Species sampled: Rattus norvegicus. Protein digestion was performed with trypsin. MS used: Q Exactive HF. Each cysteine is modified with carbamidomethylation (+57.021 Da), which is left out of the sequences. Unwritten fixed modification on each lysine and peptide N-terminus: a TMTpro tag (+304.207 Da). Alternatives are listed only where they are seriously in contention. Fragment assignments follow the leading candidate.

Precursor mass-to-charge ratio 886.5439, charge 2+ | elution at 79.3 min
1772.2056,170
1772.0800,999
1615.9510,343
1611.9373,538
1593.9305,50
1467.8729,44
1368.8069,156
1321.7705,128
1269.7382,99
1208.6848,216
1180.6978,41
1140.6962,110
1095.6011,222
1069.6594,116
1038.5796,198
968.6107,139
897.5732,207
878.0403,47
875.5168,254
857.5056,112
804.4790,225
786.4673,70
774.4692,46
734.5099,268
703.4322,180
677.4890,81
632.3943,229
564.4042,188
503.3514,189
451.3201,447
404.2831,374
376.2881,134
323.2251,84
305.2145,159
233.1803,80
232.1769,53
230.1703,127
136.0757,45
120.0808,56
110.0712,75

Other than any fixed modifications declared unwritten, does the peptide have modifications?
No, there is none to report.

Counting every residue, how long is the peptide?
The peptide is 11 residues long.

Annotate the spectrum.
1772.0800,p
451.3201,y1
404.2831,b1
734.5099,y4
875.5168,b6
632.3943,b3
804.4790,b5
1095.6011,b8
1208.6848,b9
897.5732,y5
1038.5796,b7
503.3514,b2
564.4042,y2
703.4322,b4
305.2145,cleaved tag
1368.8069,y10
968.6107,y6
376.2881,a1
1321.7705,b10
1069.6594,y7
857.5056,b6-18
1140.6962,y8
1269.7382,y9
677.4890,y3
786.4673,b5-18
136.0757,Imm-Y
1180.6978,a9

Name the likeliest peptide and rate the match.
1. VVEATAYGLIK, probability 99%

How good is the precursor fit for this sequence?
Computed m/z 886.5443, giving -0.5 ppm error.